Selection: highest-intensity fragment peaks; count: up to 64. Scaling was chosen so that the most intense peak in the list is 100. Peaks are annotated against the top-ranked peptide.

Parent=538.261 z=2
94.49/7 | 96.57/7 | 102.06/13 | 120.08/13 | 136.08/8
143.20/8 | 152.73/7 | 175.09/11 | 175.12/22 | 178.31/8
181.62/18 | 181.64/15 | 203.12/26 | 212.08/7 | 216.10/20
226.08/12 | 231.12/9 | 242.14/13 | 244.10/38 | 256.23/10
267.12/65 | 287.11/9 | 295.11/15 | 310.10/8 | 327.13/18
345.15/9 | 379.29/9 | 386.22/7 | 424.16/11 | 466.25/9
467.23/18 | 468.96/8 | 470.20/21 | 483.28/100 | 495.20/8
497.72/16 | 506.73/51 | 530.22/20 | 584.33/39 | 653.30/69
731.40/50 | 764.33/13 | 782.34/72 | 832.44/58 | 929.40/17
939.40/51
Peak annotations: {"175.12": "y1 +R", "386.22": "y4 +PGG", "483.28": "y5 +P", "242.14": "y5^2", "584.33": "y6 +T", "731.40": "y7 +F", "832.44": "y8 +T", "244.10": "b2 +NE", "345.15": "b3 +T", "466.25": "y5-NH3", "226.08": "b2-H2O", "327.13": "b3-H2O", "216.10": "a2", "102.06": "E immonium", "120.08": "F immonium"}
Shortlist:
- NETFTPPGGR (99%)
Calculated mass: 1074.5094 Da; Intensity explained: 40%; Backbone bonds with an ion: 6 of 9; Source protein: Uncharacterized protein AT4g32930 (At4g32930, O82636); Location: 67-76; Taxon: Arabidopsis thaliana; Peptide ends: one end was not made by the enzyme; Residues the ladder does not order: N1-E2, P7-G9

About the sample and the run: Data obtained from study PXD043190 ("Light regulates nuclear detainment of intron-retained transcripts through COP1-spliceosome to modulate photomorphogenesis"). The sample was sourced from Arabidopsis thaliana. The sample: genotype: DCS2 overexpression (YFP tag); treatment: immunoprecipitation bait DCS2 (YFP tag). The protease here was trypsin. MS instrument: Orbitrap Fusion | fragmentation: HCD.